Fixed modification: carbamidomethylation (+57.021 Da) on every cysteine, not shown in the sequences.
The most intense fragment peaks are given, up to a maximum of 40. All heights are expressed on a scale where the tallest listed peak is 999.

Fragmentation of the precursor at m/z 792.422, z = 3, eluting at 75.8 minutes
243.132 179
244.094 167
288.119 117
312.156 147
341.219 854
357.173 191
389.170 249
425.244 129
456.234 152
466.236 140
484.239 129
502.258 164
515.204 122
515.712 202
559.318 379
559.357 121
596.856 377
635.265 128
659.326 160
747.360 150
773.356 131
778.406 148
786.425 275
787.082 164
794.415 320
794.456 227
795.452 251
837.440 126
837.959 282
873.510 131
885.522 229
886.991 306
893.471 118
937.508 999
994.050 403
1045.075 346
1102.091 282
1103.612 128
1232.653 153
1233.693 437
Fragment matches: 837.44: y14²⁺, 886.99: y15²⁺, 937.51: y16²⁺, 994.05: y17²⁺, 1102.09: y19²⁺, 288.12: b3, 389.17: b4, 502.26: b5, 484.24: b5-H2O, 786.43: precursor-H2O³⁺
Best candidate: TADTLTVESLLELLDEESLRK - fairly high
PTMs: none
Formula: C102H175N25O39
Backbone bonds with an ion: 6 of 20
Protein: Carbon catabolite repressor protein 4 homolog 1 (CCR4-1, Q8W0Z9)
Position in protein: 550-570
Observed mass: 2374.244 Da
Cleavage: one end was not made by the enzyme

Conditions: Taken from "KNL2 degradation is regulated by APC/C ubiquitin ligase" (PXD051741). The sample comes from Arabidopsis thaliana. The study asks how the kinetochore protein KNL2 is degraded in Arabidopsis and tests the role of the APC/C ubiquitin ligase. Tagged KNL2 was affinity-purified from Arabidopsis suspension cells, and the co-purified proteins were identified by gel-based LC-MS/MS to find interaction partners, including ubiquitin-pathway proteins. Sample details: extract: IgG bead affinity purification, in-gel tryptic digest. Proteins were digested with trypsin. The mass spectrometer used for acquisition was maXis.